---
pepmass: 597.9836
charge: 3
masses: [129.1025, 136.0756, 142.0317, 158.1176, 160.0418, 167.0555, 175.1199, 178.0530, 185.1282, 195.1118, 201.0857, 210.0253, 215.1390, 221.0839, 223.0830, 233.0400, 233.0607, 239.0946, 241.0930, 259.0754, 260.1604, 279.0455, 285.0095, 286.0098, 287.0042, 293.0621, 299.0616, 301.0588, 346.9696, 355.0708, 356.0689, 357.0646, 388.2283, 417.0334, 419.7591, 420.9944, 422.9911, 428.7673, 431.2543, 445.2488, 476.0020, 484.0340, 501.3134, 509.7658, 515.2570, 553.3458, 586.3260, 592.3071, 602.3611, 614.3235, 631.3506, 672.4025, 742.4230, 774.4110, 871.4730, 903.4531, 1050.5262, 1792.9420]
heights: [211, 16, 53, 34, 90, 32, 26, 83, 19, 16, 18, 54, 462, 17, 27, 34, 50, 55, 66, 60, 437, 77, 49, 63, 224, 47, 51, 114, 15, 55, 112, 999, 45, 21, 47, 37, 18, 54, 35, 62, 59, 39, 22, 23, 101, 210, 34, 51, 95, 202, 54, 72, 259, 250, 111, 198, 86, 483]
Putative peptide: TRAE[Carbamidomethyl]VKFEGDTLVNR
Match confidence: 0.55
Lower-ranked matches: [Carbamidomethyl]-TRAEVKFEGDTLVNR, 0.15
The doubt is over which residue is modified.
Precursor neutral mass: 1790.929 Da
Explained peaks (first sequence): [(175.1199, "y1"), (388.2283, "y3"), (445.2488, "b7 2+"), (501.3134, "y4"), (509.7658, "b8 2+"), (515.2570, "b4"), (592.3071, "precursor-NH3 3+"), (602.3611, "y5"), (614.3235, "b5"), (742.4230, "b6"), (774.4110, "y7"), (871.4730, "b7-H2O"), (903.4531, "y8"), (1050.5262, "y9")]

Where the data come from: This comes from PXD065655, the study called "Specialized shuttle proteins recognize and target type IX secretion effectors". The material is from Flavobacterium johnsoniae. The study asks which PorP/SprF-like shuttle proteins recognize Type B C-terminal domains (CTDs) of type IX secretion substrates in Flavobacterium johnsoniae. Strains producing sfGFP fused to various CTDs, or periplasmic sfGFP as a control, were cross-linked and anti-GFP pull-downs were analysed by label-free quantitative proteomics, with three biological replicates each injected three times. For digestion, trypsin was used. Which instrument? Q Exactive Plus. Charge deconvolution was applied to those fragments whose charge was readable.